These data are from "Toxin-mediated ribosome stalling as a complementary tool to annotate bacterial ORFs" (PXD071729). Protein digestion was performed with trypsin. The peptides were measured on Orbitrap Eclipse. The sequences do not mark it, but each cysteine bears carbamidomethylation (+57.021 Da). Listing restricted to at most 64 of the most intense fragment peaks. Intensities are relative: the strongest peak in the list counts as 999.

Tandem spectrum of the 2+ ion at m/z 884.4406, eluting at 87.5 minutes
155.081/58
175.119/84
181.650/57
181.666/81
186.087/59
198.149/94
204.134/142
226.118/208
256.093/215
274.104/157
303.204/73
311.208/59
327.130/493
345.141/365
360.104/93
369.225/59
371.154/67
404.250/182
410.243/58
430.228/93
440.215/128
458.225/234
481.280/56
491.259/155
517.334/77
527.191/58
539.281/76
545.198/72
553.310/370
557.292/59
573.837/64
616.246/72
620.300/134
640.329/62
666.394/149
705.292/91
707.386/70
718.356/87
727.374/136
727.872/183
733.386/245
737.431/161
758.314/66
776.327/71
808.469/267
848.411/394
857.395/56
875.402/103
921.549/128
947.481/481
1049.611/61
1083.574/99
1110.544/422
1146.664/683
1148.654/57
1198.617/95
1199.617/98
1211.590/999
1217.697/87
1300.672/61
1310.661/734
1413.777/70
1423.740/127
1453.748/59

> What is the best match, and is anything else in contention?
DGTAIVTYVDIESTQR (0.99)

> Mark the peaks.
175.12 = y1, 256.09 = b3-H2O, 274.10 = b3, 327.13 = b4-H2O, 345.14 = b4, 430.23 = a5, 440.22 = b5-H2O, 458.23 = b5, 491.26 = y4, 539.28 = b6-H2O, 557.29 = b6, 620.30 = y5, 640.33 = b7-H2O, 733.39 = y6, 848.41 = y7, 947.48 = y8, 1110.54 = y9, 1211.59 = y10, 1310.66 = y11, 1423.74 = y12
Further peaks fit a co-eluting peptide: EQM(ox)SAAAAVDEDAEAPGAIAALPSPPR (3+), giving 369.23 = y3, 553.31 = y5, 666.39 = y6, 705.29 = b7, 737.43 = y7, 776.33 = b8, 808.47 = y8, 921.55 = y9, 1049.61 = y11, 1146.66 = y12, 1217.70 = y13